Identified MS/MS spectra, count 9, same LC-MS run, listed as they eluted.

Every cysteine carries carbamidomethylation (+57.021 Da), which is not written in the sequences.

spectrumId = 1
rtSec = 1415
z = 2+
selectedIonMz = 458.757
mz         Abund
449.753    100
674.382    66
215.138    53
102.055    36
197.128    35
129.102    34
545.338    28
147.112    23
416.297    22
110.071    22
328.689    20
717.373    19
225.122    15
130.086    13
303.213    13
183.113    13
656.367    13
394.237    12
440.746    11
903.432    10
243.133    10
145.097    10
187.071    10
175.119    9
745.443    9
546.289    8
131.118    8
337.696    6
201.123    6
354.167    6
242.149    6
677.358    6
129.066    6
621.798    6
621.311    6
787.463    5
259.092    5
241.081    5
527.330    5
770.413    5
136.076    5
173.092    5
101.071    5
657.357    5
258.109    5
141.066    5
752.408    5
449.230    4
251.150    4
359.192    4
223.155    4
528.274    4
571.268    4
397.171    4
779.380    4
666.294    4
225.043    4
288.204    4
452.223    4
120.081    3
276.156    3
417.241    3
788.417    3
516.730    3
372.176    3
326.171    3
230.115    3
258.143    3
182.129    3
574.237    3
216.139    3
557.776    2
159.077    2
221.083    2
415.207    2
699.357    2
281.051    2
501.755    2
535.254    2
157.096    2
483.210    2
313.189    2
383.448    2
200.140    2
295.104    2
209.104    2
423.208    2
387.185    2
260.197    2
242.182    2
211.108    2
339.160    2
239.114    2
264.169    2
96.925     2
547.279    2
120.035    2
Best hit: ELEELRK
Confidence in the match: highly likely, 85%
Not ruled out: ELEEIRK (less likely, 15%)
Formula: C39H69N11O14
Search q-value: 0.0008
Peaks accounted for (first sequence): 102.055 is a1 | 129.102 is y1-H2O | 130.086 is y1-NH3 | 147.112 is y1 | 215.138 is a2 | 216.139 is a2 iso1 | 225.122 is b2-H2O | 241.081 is internal EE-H2O | 243.133 is b2 | 259.092 is internal EE | 264.169 is y4-H2O 2+ | 303.213 is y2 | 328.689 is y5-H2O 2+ | 337.696 is y5 2+ | 354.167 is b3-H2O | 372.176 is b3 | 394.237 is y6 2+ | 416.297 is y3 | 449.753 is parent-H2O 2+ | 483.210 is b4-H2O | 527.330 is y4-H2O | 528.274 is internal EELR | 545.338 is y4 | 656.367 is y5-H2O | 657.357 is y5-NH3 | 674.382 is y5 | 787.463 is y6

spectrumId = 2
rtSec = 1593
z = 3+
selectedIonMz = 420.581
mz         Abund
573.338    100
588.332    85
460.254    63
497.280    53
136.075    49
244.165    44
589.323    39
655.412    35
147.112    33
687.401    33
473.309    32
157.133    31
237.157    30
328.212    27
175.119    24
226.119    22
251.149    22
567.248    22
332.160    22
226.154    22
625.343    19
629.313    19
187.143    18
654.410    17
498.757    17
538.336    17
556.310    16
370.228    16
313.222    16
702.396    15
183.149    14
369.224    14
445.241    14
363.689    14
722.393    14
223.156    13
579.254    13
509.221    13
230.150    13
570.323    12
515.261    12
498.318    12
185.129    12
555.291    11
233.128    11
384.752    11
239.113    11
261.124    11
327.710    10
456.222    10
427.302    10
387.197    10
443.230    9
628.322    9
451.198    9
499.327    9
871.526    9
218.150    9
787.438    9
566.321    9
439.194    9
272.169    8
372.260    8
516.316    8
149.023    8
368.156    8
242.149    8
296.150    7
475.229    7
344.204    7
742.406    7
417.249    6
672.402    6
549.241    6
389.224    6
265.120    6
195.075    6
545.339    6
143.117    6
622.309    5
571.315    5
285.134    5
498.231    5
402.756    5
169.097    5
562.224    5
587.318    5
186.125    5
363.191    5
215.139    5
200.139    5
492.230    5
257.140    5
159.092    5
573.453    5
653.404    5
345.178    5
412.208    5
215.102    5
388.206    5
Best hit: KPYAIVDTKPK
Confidence in the match: almost certain, 99%
Formula: C59H98N14O16
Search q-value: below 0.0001
Peaks accounted for: 136.075 is imm(Y) | 147.112 is y1 | 226.154 is b2 | 237.157 is y4 2+ | 244.165 is y2 | 332.160 is internal PYA | 344.204 is y6 2+ | 345.178 is internal DTK | 372.260 is y3 | 443.230 is b4-NH3 | 445.241 is internal PYAI | 460.254 is b4 | 473.309 is y4 | 545.339 is a5 | 556.310 is b5-NH3 | 566.321 is y10 2+ | 570.323 is y5-H2O | 573.338 is b5 | 588.332 is y5 | 672.402 is b6 | 687.401 is y6 | 787.438 is b7 | 871.526 is y8
Probably mixed in: THEAQIQEM[Oxidation]R, charge 3, m/z 420.20; its peaks: 175.119 is y1 | 239.113 is b2 | 368.156 is b3 | 439.194 is b4 | 451.198 is y3 | 567.248 is b5 | 579.254 is y4

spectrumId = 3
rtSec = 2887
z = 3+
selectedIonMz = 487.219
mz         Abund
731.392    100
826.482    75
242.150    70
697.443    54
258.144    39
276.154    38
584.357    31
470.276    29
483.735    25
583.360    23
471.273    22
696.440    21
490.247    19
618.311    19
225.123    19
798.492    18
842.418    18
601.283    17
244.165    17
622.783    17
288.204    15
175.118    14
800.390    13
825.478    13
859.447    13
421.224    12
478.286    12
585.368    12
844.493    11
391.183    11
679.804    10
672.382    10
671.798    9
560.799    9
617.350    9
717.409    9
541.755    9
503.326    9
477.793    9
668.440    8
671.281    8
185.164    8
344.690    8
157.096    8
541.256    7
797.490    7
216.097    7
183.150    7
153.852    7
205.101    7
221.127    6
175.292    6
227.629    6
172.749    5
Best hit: TNYDDRYDEIR
Confidence in the match: highly likely, 90%
Formula: C61H90N18O24
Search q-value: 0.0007
Peaks accounted for: 175.118 is y1 | 216.097 is b2 | 288.204 is y2 | 483.735 is y7 2+ | 541.256 is y8 2+ | 541.755 is y8 2+ iso1 | 622.783 is y9 2+ | 671.281 is y10-NH3 2+ | 679.804 is y10 2+

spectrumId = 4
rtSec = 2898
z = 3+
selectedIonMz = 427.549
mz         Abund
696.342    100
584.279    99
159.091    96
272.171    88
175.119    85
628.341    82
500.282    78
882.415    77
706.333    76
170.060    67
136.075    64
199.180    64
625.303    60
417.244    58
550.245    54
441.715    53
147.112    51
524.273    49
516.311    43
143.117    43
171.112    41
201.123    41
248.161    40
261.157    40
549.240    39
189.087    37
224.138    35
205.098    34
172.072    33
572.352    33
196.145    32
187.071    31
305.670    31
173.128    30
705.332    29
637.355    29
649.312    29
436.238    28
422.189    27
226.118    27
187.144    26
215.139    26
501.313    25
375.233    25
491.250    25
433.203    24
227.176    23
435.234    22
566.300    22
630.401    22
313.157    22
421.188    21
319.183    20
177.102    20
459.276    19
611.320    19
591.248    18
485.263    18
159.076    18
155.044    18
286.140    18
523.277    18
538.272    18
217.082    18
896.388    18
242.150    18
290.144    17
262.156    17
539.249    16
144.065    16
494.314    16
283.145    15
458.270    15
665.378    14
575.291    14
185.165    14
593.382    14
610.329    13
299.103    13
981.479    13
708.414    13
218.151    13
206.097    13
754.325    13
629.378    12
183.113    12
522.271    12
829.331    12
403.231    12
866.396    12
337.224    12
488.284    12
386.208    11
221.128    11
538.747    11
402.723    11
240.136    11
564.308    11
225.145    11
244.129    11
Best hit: IGEVWASHEPR
Confidence in the match: almost certain, 99%
Formula: C57H85N17O17
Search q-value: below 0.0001
Protein match: AT hook containing transcription factor 1 (Ahctf1, A0A8C2MCJ9)
Peaks accounted for: 143.117 is a2 | 159.091 is imm(W) | 171.112 is b2 | 175.119 is y1 | 272.171 is y2 | 286.140 is internal GEV | 313.157 is y5 2+ | 433.203 is y7-NH3 2+ | 441.715 is y7 2+ | 491.250 is y8 2+ | 538.272 is y4 | 584.279 is y10 2+ | 625.303 is y5 | 696.342 is y6 | 882.415 is y7 | 981.479 is y8

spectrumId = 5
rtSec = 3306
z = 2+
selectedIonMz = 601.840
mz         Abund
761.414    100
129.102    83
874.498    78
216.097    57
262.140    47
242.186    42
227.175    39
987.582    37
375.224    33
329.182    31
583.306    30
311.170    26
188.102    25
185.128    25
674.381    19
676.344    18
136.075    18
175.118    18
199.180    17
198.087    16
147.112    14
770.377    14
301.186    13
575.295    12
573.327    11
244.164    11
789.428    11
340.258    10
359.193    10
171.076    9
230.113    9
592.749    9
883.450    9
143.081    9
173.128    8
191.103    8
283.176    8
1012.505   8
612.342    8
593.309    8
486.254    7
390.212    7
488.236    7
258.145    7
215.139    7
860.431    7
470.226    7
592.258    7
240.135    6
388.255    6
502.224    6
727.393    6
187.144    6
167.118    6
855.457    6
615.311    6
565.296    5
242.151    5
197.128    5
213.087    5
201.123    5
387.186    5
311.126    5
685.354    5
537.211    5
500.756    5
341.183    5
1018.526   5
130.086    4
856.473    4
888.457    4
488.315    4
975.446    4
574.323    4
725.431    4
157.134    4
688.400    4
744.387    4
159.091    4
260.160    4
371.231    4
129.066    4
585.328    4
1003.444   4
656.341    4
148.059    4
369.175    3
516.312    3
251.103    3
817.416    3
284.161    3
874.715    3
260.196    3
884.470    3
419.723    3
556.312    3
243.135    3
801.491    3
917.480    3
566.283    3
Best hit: NTLISASQQLK
Confidence in the match: almost certain, 99%
Formula: C51H91N15O18
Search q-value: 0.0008
Peaks accounted for: 129.102 is y1-H2O | 130.086 is y1-NH3 | 147.112 is y1 | 188.102 is a2 | 198.087 is b2-H2O | 216.097 is b2 | 242.186 is y2-H2O | 260.196 is y2 | 301.186 is a3 | 311.170 is b3-H2O | 329.182 is b3 | 359.193 is internal ISAS | 371.231 is y3-NH3 | 388.255 is y3 | 516.312 is y4 | 583.306 is b6-NH3 | 674.381 is y6 | 744.387 is y7-NH3 | 761.414 is y7 | 874.498 is y8 | 987.582 is y9

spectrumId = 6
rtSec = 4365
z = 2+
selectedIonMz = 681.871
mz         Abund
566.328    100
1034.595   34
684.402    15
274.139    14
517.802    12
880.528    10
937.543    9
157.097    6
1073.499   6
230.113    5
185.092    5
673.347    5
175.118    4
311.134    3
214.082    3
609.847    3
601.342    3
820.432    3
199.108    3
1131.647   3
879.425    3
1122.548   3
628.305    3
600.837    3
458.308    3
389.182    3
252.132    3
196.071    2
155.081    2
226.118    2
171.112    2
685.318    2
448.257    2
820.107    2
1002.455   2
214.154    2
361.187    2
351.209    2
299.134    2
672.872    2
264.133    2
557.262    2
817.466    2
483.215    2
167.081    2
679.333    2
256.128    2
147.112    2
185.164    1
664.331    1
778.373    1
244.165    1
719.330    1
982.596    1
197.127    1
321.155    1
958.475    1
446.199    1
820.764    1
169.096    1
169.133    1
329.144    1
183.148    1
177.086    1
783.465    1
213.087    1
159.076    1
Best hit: GSSPPGPVPEGLIR
Confidence in the match: almost certain, 99%
Formula: C60H99N17O19
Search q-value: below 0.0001
Peaks accounted for: 155.081 is internal PG | 157.097 is internal SP-CO | 167.081 is internal SP-H2O | 169.133 is internal PV-CO | 171.112 is internal GL | 175.118 is y1 | 185.092 is internal SP | 197.127 is internal PV | 214.082 is b3-H2O | 252.132 is internal PPG | 311.134 is b4-H2O | 329.144 is b4 | 448.257 is internal PPGPV | 458.308 is y4 | 483.215 is b6 | 517.802 is y10 2+ | 566.328 is y11 2+ | 600.837 is y12-H2O 2+ | 601.342 is y12-H2O 2+ iso1 | 609.847 is y12 2+ | 679.333 is b8 | 684.402 is y6 | 783.465 is y7 | 880.528 is y8 | 937.543 is y9 | 1034.595 is y10 | 1131.647 is y11

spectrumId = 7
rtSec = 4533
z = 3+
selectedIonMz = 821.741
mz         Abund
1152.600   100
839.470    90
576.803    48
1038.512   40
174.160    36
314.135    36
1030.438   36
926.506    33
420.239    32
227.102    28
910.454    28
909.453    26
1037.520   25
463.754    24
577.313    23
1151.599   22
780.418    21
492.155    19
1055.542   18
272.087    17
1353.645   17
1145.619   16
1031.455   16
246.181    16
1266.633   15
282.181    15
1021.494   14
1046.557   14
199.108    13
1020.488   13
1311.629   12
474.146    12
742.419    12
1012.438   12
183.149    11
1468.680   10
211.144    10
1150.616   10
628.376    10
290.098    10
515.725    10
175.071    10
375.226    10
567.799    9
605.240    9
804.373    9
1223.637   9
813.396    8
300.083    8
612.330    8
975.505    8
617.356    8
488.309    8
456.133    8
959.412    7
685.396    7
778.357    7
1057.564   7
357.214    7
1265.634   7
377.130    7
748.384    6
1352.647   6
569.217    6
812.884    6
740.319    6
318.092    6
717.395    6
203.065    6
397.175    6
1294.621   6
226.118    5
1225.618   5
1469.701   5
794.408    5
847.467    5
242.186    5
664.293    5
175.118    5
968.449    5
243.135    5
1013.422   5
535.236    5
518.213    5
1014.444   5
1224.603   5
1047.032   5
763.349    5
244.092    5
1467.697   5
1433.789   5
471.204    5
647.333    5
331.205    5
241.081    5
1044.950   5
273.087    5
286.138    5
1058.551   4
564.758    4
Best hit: EEGVSQQGSGAPLAPESPGGPISGVR
Confidence in the match: highly likely, 90%
Formula: C103H167N31O39
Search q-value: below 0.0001
Peaks accounted for: 175.118 is y1 | 183.149 is internal PL-CO | 199.108 is internal PE-CO | 211.144 is internal PL | 226.118 is internal GAP | 227.102 is internal PE | 241.081 is b2-H2O | 282.181 is internal APL | 286.138 is internal EGV | 314.135 is internal PES | 331.205 is y3 | 357.214 is internal ISGV | 397.175 is b4-H2O | 420.239 is y9 2+ | 463.754 is y10 2+ | 567.799 is y12-H2O 2+ | 576.803 is y12 2+ | 612.330 is y13 2+ | 628.376 is y6 | 685.396 is y7 | 717.395 is y15 2+ | 740.319 is b7-H2O | 742.419 is y8 | 839.470 is y9 | 926.506 is y10 | 959.412 is b10 | 1012.438 is b11-H2O | 1013.422 is b11-NH3 | 1030.438 is b11 | 1038.512 is y11-NH3 | 1055.542 is y11 | 1152.600 is y12 | 1223.637 is y13 | 1311.629 is b14 | 1433.789 is y15

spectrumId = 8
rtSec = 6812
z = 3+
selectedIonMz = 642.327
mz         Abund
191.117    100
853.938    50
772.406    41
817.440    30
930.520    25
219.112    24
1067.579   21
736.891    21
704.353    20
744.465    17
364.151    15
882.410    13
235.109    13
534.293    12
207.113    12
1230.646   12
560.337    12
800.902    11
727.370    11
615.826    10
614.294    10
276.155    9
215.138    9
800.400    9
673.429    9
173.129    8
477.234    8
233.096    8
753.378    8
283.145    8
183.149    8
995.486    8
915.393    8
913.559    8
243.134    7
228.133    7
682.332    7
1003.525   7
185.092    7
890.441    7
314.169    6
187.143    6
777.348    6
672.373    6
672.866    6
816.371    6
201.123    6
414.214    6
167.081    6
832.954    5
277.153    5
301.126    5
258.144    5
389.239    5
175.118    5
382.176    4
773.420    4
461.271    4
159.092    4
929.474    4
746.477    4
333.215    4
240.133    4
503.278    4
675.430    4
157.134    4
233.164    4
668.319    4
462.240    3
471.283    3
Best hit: AFYAELYHIISNNLEK
Confidence in the match: almost certain, 99%
Formula: C90H133N21O26
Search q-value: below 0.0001
Protein match: Proteasome activator complex subunit 2 (Psme2, G3HDE3)
Peaks accounted for: 173.129 is internal IS-CO | 191.117 is a2 | 201.123 is internal IS | 207.113 is internal YA-CO | 215.138 is internal EL-CO | 219.112 is b2 | 228.133 is internal NL | 235.109 is internal YA | 243.134 is internal EL | 258.144 is y2-H2O | 276.155 is y2 | 277.153 is internal LY | 301.126 is internal YH | 314.169 is internal AEL | 364.151 is internal YAE | 382.176 is b3 | 389.239 is y3 | 414.214 is internal LYH | 477.234 is internal YAEL | 503.278 is y4 | 534.293 is y9 2+ | 615.826 is y10 2+ | 672.373 is y11 2+ | 704.353 is y6 | 736.891 is y12 2+ | 772.406 is y13 2+ | 817.440 is y7 | 853.938 is y14 2+ | 930.520 is y8 | 1067.579 is y9 | 1230.646 is y10

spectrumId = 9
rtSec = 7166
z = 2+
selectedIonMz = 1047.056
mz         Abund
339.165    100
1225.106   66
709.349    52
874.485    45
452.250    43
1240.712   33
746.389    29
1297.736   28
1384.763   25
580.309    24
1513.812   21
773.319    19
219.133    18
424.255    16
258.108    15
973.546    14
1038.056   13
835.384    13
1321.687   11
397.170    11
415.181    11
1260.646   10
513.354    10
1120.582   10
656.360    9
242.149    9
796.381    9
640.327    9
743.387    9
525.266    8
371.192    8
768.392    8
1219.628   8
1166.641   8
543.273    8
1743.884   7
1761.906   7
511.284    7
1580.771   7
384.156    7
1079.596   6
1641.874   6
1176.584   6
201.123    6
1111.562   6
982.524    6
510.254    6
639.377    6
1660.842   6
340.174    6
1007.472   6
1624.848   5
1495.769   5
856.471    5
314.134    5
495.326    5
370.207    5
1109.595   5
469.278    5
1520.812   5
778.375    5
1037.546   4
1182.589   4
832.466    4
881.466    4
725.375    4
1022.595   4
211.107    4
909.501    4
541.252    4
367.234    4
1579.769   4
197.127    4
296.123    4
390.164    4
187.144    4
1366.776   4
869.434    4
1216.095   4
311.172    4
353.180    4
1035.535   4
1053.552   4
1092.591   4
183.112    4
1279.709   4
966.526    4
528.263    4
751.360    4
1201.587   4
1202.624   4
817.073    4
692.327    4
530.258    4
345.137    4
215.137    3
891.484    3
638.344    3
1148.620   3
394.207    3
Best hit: LSARIFGEVARPTDSKSMK
Confidence in the match: highly likely, 90%
Formula: C90H153N27O28S
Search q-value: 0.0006
Protein match: Small ribosomal subunit protein mS33 (Mrps33, G3HGK4)
Peaks accounted for: 183.112 is b2-H2O | 201.123 is b2 | 296.123 is internal PTD-H2O | 314.134 is internal PTD | 525.266 is y9 2+ | 580.309 is y5 | 768.392 is y14-NH3 2+ | 778.375 is y7-H2O | 796.381 is y7 | 856.471 is b8-H2O | 874.485 is b8 | 973.546 is b9 | 1038.056 is parent-H2O 2+ | 1120.582 is y10 | 1202.624 is y11-NH3 | 1219.628 is y11 | 1279.709 is b12-H2O | 1297.736 is b12 | 1513.812 is b14
Probably mixed in: TNGKEPELLEPIPYEFM[Oxidation]A, charge 2, m/z 1047.50; its peaks: 384.156 is y3 | 530.258 is b5 | 773.319 is y6 | 869.434 is b8 | 982.524 is b9 | 1111.562 is b10

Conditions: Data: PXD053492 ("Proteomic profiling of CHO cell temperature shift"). The sample under study is from Cricetulus griseus. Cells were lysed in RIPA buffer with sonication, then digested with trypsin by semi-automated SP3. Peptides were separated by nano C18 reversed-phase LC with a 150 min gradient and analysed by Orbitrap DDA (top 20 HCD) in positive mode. Experimental condition: strain: CHO-K1 (monoclonal antibody producing); material: cells; medium: SFM-II; treatment: temperature shift to 31 °C. Protease for the digest: trypsin. Fragment spectra were generated by HCD and measured on Orbitrap Eclipse.